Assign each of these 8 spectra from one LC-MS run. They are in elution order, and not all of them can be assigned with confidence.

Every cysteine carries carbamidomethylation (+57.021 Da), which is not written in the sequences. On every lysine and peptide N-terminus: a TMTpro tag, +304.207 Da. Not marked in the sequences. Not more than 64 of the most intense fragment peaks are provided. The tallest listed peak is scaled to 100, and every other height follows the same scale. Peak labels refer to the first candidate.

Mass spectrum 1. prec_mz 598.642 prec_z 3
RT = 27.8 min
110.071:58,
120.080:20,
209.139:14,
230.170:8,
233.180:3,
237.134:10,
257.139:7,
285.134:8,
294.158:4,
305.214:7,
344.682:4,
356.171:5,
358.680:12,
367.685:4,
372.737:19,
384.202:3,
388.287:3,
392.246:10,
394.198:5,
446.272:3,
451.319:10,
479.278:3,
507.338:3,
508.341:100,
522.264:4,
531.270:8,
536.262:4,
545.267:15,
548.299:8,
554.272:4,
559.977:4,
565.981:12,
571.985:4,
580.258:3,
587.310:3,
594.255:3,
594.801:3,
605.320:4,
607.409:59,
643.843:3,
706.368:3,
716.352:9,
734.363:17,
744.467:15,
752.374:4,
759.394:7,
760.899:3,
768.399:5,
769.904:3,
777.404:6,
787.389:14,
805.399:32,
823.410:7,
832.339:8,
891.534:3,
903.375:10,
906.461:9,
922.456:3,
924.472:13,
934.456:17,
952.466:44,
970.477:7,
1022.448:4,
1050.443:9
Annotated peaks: y1 +K (451.319), y2 +G (508.341), y3 +V (607.409), y4 +H (744.467), y4^2 (372.737), y5 +F (891.534), y5^2 (446.272), b1 +S (392.246), b2 +S (479.278), b5 +S[Phospho]GE (832.339), b6 +A (903.375), b7 +F (1050.443), b8^2 +H (594.255), b3-H3PO4 (548.299), b4-H3PO4 (605.320), b5-H3PO4 (734.363), b6-H3PO4 (805.399), b7-H3PO4 (952.466), b8-H3PO4^2 (545.267), b9-H3PO4^2 (594.801), a7 (1022.448), precursor-H3PO4^3 (565.981), internal-HV-CO (209.139), internal-HV (237.134), internal-FH-CO (257.139), internal-FH (285.134), internal-HVG (294.158), internal-AFH (356.171), internal-FHV (384.202), imm(H) (110.071), imm(F) (120.080), tag ion (305.214)
What it could be:
  SSS[Phospho]GEAFHVGK (0.95)
  SS[Phospho]SGEAFHVGK (0.05)
These differ only in where the modification sits.
Bonds covered: 8 of 10
Neutral mass: 1792.904 Da
Order not fixed by the main ion series: S3-E5

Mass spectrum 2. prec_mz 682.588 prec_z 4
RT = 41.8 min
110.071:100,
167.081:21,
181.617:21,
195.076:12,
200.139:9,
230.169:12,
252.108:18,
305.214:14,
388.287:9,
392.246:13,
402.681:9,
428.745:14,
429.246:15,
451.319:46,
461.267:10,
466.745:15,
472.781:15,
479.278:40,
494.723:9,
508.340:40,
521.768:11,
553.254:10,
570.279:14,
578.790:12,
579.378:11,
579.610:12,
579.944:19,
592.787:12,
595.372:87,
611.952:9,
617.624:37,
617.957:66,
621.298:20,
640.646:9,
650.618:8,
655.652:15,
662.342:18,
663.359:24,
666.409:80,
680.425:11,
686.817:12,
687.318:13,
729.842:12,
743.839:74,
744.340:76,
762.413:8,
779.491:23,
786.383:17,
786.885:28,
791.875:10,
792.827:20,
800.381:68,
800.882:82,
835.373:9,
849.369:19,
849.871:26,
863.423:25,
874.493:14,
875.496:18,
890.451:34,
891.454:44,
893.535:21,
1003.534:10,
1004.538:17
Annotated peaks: y1 +K (451.319), y2 +G (508.340), y3 +S (595.372), y4 +A (666.409), y5 +L (779.491), y6 +N (893.535), b1 +S (392.246), b2 +S (479.278), b4 +PS (663.359), b12^2 (792.827), b13^2 +I (849.369), b2-H2O (461.267), b6-H3PO4 (863.423), b9-H3PO4^2 (592.787), b10-H3PO4^2 (621.298), b11-H3PO4^2 (686.817), b12-H3PO4^2 (743.839), b13-H3PO4^2 (800.381), internal-HN (252.108), imm(H) (110.071), tag ion (305.214), b11-H3PO4^2 13C (687.318), b12-H3PO4^2 13C (744.340), b13-H3PO4^2 13C (800.882), b13^2 13C (849.871)
What it could be:
  SSPSMS[Phospho]PSHGMNIHNLASGK (0.90)
Bonds covered: 11 of 19
Neutral mass: 2726.323 Da
Order not fixed by the main ion series: P3-S4, M5-N12

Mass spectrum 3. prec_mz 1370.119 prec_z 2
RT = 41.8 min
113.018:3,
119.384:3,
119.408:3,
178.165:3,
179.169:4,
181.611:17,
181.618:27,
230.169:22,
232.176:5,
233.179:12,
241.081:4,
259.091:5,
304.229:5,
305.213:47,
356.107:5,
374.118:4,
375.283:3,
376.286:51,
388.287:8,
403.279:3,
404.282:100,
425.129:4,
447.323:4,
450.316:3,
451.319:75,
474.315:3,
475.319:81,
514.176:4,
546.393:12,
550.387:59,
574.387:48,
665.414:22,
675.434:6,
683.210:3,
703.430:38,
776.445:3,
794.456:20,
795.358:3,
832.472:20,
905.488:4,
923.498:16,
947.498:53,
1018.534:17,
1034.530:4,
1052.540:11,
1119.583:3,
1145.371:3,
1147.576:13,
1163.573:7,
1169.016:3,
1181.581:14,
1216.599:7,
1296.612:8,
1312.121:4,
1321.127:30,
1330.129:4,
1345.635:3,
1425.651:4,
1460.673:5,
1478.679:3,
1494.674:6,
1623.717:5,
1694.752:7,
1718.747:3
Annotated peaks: y1 +K (451.319), y2 +V (550.387), y3 +D (665.414), y4 +E (794.456), y5 +E (923.498), y6 +E (1052.540), y7 +E (1181.581), y8 +D (1296.612), y9 +E (1425.651), b1 +V (404.282), b2 +A (475.319), b3 +V (574.387), b4 +E (703.430), b5 +E (832.472), b6 +D (947.498), b7 +A (1018.534), b8 +E (1147.576), y4-H2O (776.445), y5-H2O (905.488), y6-H2O (1034.530), y7-H2O (1163.573), y10-H3PO4 (1494.674), y11-H3PO4 (1623.717), y12-H3PO4 (1694.752), b9-H3PO4 (1216.599), b10-H3PO4 (1345.635), b11-H3PO4 (1460.673), b13-H3PO4 (1718.747), a1 (376.286), a2 (447.323), a3 (546.393), a4 (675.434), a8 (1119.583), precursor-H3PO4^2 (1321.127), internal-EE-H2O (241.081), internal-EE (259.091), internal-EED-H2O (356.107), internal-EED (374.118), tag ion (305.213)
What it could be:
  VAVEEDAES[Phospho]EDEEEEDVK (0.99)
Bonds covered: 17 of 17
Neutral mass: 2738.223 Da
Order not fixed by the main ion series: none

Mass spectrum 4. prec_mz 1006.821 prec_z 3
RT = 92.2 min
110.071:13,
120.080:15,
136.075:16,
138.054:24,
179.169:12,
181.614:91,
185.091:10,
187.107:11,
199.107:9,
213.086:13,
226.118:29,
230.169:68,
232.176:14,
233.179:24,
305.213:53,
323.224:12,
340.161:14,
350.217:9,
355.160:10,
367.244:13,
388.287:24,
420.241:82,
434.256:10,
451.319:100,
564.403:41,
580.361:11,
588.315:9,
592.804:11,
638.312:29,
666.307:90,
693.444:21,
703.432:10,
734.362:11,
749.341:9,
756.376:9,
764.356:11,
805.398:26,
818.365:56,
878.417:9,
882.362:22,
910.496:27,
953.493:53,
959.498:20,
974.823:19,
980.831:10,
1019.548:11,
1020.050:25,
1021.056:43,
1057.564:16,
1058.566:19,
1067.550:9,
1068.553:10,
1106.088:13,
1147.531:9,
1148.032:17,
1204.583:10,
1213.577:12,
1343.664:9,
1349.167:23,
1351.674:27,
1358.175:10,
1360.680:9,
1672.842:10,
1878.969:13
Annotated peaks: y1 +K (451.319), y2 +L (564.403), y3 +E (693.444), y5 +GC (910.496), y6 +F (1057.564), y14^2 (1020.050), b1 +D (420.241), b3 +MD (666.307), b4-CH4SO (749.341), b5-H3PO4 (882.362), a3 (638.312), internal-PQN (340.161), internal-PLR (367.244), imm(F) (120.080), imm(Y) (136.075), tag ion (305.213), y6 13C (1058.566)
What it could be:
  DMDM[Oxidation]S[Phospho]PLRPQNYLFGCELK (0.98)
Bonds covered: 8 of 18
Neutral mass: 3017.441 Da
Order not fixed by the main ion series: M2-D3, M4-S5, P6-L13, G15-C16

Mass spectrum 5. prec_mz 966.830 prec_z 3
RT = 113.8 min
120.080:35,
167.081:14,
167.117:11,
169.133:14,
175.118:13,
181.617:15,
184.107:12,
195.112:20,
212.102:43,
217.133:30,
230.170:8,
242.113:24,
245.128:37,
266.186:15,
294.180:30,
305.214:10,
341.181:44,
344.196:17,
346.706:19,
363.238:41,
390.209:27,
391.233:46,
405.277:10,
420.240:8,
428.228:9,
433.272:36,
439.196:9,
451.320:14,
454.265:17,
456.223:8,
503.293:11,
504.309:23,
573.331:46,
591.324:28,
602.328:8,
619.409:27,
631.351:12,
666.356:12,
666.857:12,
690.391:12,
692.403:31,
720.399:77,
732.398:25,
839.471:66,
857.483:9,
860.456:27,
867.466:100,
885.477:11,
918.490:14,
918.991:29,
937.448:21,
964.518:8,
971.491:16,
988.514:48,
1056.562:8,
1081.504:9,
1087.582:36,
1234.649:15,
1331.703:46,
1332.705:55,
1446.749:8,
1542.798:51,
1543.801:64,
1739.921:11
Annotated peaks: y1 +R (175.118), y4 +GSA (390.209), y5 +I (503.293), y6 +Q (631.351), y7 +T (732.398), y8 +Q (860.456), y9 +Q (988.514), y10 +V (1087.582), y11 +F (1234.649), y12 +P (1331.703), y12^2 (666.356), y14 +PN (1542.798), y17^2 +PPV (918.490), b1 +Q (433.272), b2 +A (504.309), y9-NH3 (971.491), b3-H3PO4 (573.331), b4-H3PO4 (720.399), b5-H3PO4 (867.466), b6-H3PO4 (964.518), a1 (405.277), internal-PP-CO (167.117), internal-PN-CO (184.107), internal-PP (195.112), internal-PN (212.102), internal-FP-CO (217.133), internal-FP (245.128), internal-PPV (294.180), internal-PFV (344.196), internal-PPPV (391.233), internal-PNPF (456.223), internal-PPPVPN (602.328), imm(F) (120.080), tag ion (305.214), y12^2 13C (666.857), y17^2 13C (918.991), y12 13C (1332.705), y14 13C (1543.801)
What it could be:
  QAS[Phospho]FFPPPVPNPFVQQTQIGSAR at M+1 (0.99)
Bonds covered: 14 of 22
Neutral mass: 2897.468 Da (M+1 peak)
Order not fixed by the main ion series: S3-P6, P7-V9, P10-N11, G20-A22

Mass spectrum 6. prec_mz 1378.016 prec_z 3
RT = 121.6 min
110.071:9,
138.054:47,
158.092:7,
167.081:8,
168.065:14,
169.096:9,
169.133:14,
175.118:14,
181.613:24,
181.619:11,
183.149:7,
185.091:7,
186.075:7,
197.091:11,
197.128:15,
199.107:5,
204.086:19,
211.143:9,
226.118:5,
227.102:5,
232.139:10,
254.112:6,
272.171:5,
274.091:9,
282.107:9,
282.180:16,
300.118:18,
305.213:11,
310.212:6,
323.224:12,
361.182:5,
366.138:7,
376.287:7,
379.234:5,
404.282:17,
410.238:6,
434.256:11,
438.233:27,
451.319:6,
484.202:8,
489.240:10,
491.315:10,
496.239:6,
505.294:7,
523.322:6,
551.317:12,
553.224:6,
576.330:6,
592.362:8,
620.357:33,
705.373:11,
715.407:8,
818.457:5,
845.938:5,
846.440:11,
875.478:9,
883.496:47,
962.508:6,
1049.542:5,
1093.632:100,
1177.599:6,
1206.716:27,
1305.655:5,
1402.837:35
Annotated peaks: y1 +R (175.118), y2 +G (232.139), y3 +E (361.182), y4 +Q (489.240), y6 +LI (715.407), y8 +PA (883.496), y10 +PL (1093.632), y11 +L (1206.716), y13 +PV (1402.837), b1 +V (404.282), b2 +S (491.315), b3 +E (620.357), b6 +PGT (875.478), b7 +S (962.508), b8 +S (1049.542), b9 +Q (1177.599), b10 +Q (1305.655), y1-NH3 (158.092), a1 (376.287), a3 (592.362), internal-PS-H2O (167.081), internal-PA (169.096), internal-PV-CO (169.133), internal-LP-CO (183.149), internal-PS (185.091), internal-PV (197.128), internal-EP-CO (199.107), internal-LP (211.143), internal-EP (227.102), internal-PSD-H2O (282.107), internal-LPA (282.180), internal-PSD (300.118), internal-PVL (310.212), internal-PLPA (379.234), internal-PSPSD (484.202), internal-PSDPV (496.239), internal-PALIQ (523.322), tag ion (305.213)
What it could be:
  VSEPGTSSQQSDEILSES[Phospho]PSPSDPVLPLPALIQEGR at M+1 (0.30)
  VSEPGTSSQQSDEILSESPS[Phospho]PSDPVLPLPALIQEGR at M+1 (0.30)
  VSEPGTSSQQSDEILSESPSPS[Phospho]DPVLPLPALIQEGR at M+1 (0.10)
  VSEPGTSSQQSDEILS[Phospho]ESPSPSDPVLPLPALIQEGR at M+1 (0.10)
These differ only in where the modification sits.
Neutral mass: 4131.026 Da (M+1 peak)

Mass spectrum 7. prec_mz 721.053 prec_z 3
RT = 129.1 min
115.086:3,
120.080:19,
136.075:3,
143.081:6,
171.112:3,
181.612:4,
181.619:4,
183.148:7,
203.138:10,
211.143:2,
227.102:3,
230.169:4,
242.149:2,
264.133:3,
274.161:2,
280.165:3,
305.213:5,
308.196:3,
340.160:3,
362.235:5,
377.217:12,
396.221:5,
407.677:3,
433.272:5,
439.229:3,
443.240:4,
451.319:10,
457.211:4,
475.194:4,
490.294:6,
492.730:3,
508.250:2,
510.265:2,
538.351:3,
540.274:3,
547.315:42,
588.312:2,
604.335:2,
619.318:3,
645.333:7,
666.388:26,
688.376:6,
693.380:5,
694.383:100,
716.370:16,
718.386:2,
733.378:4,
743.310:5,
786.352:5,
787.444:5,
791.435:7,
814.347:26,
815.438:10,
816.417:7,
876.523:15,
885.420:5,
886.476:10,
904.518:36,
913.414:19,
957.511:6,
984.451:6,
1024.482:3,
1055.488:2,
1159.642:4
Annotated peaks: y2 +AL (203.138), b1 +G (362.235), b2 +A (433.272), b3 +G (490.294), b4 +G (547.315), b5 +F (694.383), b6 +P (791.435), b7 +L (904.518), y14-H3PO4 (1159.642), a5 (666.388), a7 (876.523), internal-AA-CO (115.086), internal-AA (143.081), internal-AV (171.112), internal-PL-CO (183.148), internal-PL (211.143), internal-AVA (242.149), internal-PLP (308.196), internal-PGGGA (340.160), internal-PGGGAV (439.229), internal-PPLS[Phospho] (475.194), imm(F) (120.080), tag ion (305.213)
What it could be:
  GAGGFPLPPLS[Phospho]PGGGAVAAAL (0.90)
Bonds covered: 8 of 20
Neutral mass: 2160.137 Da
Order not fixed by the main ion series: P8-A19, A20-L21

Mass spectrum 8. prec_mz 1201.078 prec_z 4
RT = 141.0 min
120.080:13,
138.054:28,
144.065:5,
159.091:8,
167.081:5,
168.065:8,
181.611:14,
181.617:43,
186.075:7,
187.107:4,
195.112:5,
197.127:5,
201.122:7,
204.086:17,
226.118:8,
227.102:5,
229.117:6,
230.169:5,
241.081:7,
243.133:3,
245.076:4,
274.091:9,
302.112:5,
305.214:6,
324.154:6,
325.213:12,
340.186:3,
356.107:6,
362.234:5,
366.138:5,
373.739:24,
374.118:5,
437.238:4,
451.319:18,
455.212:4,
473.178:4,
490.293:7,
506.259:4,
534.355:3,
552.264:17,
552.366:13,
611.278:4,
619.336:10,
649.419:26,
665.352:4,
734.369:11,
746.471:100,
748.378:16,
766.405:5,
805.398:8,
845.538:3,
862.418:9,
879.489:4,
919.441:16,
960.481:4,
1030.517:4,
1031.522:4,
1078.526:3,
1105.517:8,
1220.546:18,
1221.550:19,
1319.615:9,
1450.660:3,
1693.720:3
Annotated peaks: y1 +K (451.319), y2 +T (552.366), y3 +P (649.419), y3^2 (325.213), y4 +P (746.471), y4^2 (373.739), y5 +V (845.538), b1 +G (362.234), b2 +Q (490.293), b3 +E (619.336), b4 +E (748.378), b5 +G (805.398), b6 +G (862.418), b7 +G (919.441), b8 +W (1105.517), b9 +D (1220.546), b10 +V (1319.615), y2-H2O (534.355), internal-PP (195.112), internal-VP (197.127), internal-VE-CO (201.122), internal-PGA (226.118), internal-PE (227.102), internal-VE (229.117), internal-LE (243.133), internal-ED (245.076), internal-WD (302.112), internal-PPE (324.154), internal-ELP (340.186), internal-EED-H2O (356.107), internal-EED (374.118), internal-ELPP (437.238), internal-PELD (455.212), internal-PPELD (552.264), internal-PPELDI (665.352), imm(F) (120.080), imm(W) (159.091), tag ion (305.214), b9 13C (1221.550)
What it could be:
  GQEEGGGWDVEEDLELPPELDIS[Phospho]PGAAGGAEDGFFVPPTK at M+1 (0.90)
Bonds covered: 15 of 39
Neutral mass: 4800.283 Da (M+1 peak)
Order not fixed by the main ion series: E11-F35

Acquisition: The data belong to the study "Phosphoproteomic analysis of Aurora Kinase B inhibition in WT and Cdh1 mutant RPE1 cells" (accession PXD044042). Sample from Homo sapiens. Conditions of this sample: strain: RPE1; material: cells; tmt mix: wild type and Cdh1 mutant, barasertib and untreated. Protease for the digest: trypsin. Fragmentation by HCD; spectra measured on Orbitrap Eclipse.